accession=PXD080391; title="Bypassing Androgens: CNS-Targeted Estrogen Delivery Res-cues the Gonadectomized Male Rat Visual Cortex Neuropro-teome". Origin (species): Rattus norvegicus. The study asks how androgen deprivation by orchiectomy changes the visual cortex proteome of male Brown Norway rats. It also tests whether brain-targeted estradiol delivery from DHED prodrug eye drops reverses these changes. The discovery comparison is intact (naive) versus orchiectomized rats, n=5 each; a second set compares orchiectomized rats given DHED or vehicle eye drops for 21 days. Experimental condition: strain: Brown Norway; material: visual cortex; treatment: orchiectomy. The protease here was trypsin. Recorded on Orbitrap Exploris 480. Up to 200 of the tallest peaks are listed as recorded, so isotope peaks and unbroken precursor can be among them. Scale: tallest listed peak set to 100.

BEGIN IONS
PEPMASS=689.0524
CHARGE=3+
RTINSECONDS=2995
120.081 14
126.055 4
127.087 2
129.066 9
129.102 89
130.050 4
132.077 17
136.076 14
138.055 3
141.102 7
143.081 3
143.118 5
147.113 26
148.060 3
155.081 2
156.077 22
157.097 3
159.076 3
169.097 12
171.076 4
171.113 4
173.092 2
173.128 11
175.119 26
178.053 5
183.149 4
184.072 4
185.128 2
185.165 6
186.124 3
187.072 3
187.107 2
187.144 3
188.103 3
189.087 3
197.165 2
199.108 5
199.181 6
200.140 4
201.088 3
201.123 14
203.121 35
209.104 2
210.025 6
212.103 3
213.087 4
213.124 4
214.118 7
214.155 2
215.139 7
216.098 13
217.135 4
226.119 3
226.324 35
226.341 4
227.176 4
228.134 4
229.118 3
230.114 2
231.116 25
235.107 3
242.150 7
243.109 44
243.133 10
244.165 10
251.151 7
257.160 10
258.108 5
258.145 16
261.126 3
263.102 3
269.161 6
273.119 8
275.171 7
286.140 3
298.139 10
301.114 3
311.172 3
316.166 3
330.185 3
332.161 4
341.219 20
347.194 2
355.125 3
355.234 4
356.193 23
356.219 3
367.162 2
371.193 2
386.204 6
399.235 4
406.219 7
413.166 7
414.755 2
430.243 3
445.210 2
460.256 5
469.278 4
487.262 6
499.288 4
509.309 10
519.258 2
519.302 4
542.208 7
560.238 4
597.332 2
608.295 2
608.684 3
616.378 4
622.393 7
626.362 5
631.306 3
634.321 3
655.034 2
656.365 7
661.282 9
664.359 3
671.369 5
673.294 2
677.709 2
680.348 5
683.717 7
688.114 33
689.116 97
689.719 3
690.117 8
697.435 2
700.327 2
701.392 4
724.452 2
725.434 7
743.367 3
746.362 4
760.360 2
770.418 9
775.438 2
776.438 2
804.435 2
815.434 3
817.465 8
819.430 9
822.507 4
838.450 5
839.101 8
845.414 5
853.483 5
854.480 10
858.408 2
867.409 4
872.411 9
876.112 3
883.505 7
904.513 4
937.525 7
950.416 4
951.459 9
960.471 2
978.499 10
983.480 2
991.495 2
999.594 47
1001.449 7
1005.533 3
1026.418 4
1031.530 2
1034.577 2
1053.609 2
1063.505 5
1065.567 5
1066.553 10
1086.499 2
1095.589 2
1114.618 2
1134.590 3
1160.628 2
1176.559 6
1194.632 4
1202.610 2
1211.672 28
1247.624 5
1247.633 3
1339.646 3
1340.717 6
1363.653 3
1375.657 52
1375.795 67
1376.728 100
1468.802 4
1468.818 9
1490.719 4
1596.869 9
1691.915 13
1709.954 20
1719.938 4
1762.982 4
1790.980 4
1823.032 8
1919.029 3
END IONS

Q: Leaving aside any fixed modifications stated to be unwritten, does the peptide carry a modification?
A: None.

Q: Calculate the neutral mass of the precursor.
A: The value is 2064.135 Da, the product of (m/z − 1.00728) and 3.

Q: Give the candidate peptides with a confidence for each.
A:
1. NQLLQKEPDLRLENVQK (99%)

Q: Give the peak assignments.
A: 129.10 = y1-H2O; 999.59 = y8; 243.11 = b2; 1211.67 = y10; 147.11 = y1; 356.19 = b3; 1709.95 = y14; 258.15 = y2-NH3; 1691.92 = b14; 854.48 = b7; 257.16 = y2-H2O; 1066.55 = b9; 1468.82 = y12; 1596.87 = y13; 1823.03 = y15; 725.43 = b6; 275.17 = y2; 1340.72 = y11; 386.20 = internal QKE; 469.28 = b4; 399.24 = internal RLE; 499.29 = internal LQKE; 1790.98 = b15; 1762.98 = a15; 355.23 = internal QLL; 1919.03 = b16; 697.44 = a6; 597.33 = b5; 1114.62 = y9

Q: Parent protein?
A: Secretogranin-2 (Scg2, P10362), residues 33 to 49.

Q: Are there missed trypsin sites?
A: Count: 2. Location: after K6 and R11.

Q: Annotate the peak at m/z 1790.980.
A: Peak m/z 1790.980 -> b15: the first 15 residues (NQLLQKEPDLRLENV), charge 1+.

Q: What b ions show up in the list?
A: b2, b3, b4, b5, b6, b7, b9, b14, b15 and b16.